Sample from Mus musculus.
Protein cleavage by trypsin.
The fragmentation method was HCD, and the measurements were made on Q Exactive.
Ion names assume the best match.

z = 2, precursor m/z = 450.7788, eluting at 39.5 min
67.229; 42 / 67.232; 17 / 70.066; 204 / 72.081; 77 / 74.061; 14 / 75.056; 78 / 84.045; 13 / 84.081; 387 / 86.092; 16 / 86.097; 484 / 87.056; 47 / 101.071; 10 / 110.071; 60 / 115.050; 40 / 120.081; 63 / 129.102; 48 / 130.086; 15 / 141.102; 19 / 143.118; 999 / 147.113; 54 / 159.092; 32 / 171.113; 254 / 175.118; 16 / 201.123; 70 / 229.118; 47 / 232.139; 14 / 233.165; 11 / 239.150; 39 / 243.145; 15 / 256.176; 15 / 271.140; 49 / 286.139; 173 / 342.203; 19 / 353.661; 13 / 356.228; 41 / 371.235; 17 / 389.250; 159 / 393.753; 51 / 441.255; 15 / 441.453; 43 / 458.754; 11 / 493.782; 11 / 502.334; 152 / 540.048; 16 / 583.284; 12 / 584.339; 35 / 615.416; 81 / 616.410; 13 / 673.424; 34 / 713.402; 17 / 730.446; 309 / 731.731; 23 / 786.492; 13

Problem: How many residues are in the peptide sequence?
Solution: 7 residues in total.

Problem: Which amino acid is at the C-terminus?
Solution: Lysine [K].

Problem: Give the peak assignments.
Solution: imm. K-NH3 = 84.081, imm. L/I = 86.097, y1-H2O+ = 129.102, y1-NH3+ = 130.086, a2+ = 143.118, y1+ = 147.113, b2+ = 171.113, internal-ID-CO = 201.123, internal-ID = 229.118, b3+ = 286.139, internal-IDL = 342.203, internal-LK(+114.04) = 356.228, y2+ = 389.250, y3+ = 502.334, internal-DLLK(+114.04) = 584.339, y4+ = 615.416, y5+ = 730.446

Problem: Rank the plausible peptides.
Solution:
1. GIDLLK(+114.04)K, probability 0.98

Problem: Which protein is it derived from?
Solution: Matrin-3 (Matr3, Q8K310), residues 583 to 589; it is shared, with other genes numbering 2.

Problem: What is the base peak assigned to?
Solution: m/z 143.118 = a2+; the first 2 residues (GI), charge 1+, minus CO.

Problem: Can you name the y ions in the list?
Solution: y1, y2, y3, y4 and y5.